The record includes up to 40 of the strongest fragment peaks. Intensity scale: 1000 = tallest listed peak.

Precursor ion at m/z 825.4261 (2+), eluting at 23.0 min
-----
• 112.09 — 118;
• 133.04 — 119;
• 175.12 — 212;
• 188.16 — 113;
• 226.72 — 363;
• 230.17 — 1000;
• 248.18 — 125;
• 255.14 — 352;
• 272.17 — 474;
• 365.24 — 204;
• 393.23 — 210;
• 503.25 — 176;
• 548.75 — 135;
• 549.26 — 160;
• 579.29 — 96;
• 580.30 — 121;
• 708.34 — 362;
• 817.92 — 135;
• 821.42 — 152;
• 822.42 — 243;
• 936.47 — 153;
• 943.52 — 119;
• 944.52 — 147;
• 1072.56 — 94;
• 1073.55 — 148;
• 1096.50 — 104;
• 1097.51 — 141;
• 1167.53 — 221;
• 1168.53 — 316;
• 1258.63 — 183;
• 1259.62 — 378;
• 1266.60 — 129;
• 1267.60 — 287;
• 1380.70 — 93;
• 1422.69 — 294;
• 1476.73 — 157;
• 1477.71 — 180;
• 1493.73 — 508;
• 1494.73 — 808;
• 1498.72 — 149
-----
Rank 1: (tmt)-YGEEINC(cam)AVIPR 99%
Modified residues: a TMT 6/10/11-plex tag on the N-terminus and carbamidomethylation on C7 | Chemical formula: C69[13C]4H117N18[15N]O22S | Calculated mass: 1648.8446 Da | Precursor mass error: -4.2 ppm | Order not fixed by the main ion series: G2-E3, N6-I10
Interpreted peaks:
-----
• 112.09 — 118 [imm R-NH3];
• 133.04 — 119 [imm C(cam)];
• 175.12 — 212 [y1];
• 188.16 — 113 [?];
• 226.72 — 363 [?];
• 230.17 — 1000 [tag ion];
• 248.18 — 125 [?];
• 255.14 — 352 [y2-NH3];
• 272.17 — 474 [y2];
• 365.24 — 204 [a1];
• 393.23 — 210 [b1];
• 503.25 — 176 [?];
• 548.75 — 135 [?];
• 549.26 — 160 [?];
• 579.29 — 96 [b3];
• 580.30 — 121 [?];
• 708.34 — 362 [b4];
• 817.92 — 135 [?];
• 821.42 — 152 [b5];
• 822.42 — 243 [?];
• 936.47 — 153 [?];
• 943.52 — 119 [?];
• 944.52 — 147 [?];
• 1072.56 — 94 [?];
• 1073.55 — 148 [?];
• 1096.50 — 104 [?];
• 1097.51 — 141 [?];
• 1167.53 — 221 [?];
• 1168.53 — 316 [?];
• 1258.63 — 183 [?];
• 1259.62 — 378 [?];
• 1266.60 — 129 [?];
• 1267.60 — 287 [?];
• 1380.70 — 93 [?];
• 1422.69 — 294 [?];
• 1476.73 — 157 [?];
• 1477.71 — 180 [?];
• 1493.73 — 508 [?];
• 1494.73 — 808 [?];
• 1498.72 — 149 [?]
-----

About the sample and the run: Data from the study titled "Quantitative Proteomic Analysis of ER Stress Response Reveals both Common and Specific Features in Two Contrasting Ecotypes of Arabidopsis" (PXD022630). Sample: Arabidopsis thaliana. The protease used was trypsin. Spectra were acquired by HCD fragmentation; the instrument was Q Exactive.